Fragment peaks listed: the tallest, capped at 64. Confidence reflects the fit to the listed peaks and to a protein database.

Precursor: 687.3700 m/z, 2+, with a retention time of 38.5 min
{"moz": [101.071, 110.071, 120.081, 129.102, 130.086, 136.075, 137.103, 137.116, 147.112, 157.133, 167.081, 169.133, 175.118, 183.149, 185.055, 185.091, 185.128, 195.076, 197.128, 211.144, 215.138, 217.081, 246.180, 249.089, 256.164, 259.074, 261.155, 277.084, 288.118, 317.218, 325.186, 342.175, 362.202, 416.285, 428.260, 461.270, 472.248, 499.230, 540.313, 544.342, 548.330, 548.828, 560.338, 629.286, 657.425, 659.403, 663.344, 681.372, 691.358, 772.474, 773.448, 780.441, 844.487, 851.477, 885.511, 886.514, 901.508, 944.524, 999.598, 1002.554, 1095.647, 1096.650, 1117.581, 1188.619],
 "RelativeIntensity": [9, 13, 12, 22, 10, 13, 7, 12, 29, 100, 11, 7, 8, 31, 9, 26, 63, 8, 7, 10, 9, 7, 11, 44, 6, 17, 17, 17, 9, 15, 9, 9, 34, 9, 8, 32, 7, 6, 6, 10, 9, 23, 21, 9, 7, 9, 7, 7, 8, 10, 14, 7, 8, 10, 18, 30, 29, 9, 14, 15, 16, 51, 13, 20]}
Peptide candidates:
* AIADTGANVVVTGGK with an M+1 precursor (prob. 0.90)
Monoisotopic mass: 1371.7358 Da
Intensity explained: 44%
Protein: T-complex protein 1 subunit theta (CCT8, P50990)
Precursor neutral mass: 1372.725 Da (M+1 peak)
Residues whose order the peaks leave open: A1-I2
Assigned peaks:
129.10: y1-H2O
130.09: y1-NH3
147.11: y1
157.13: a2
185.13: b2
217.08: int. DT
256.16: b3
261.16: y3
288.12: int. ADT
342.18: int. GANV
362.20: y4
461.27: y5
560.34: y6
659.40: y7
773.45: y8
844.49: y9
901.51: y10
1002.55: y11
1117.58: y12
1188.62: y13

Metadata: Sample from Homo sapiens. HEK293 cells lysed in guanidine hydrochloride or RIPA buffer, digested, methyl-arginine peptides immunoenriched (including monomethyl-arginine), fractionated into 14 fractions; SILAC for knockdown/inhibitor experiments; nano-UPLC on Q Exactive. Sample conditions: strain: HEK293; material: cells; extract: total proteome; method: SILAC labelling; fraction: 12. Protein digestion was performed with trypsin. How were the ions fragmented? By HCD.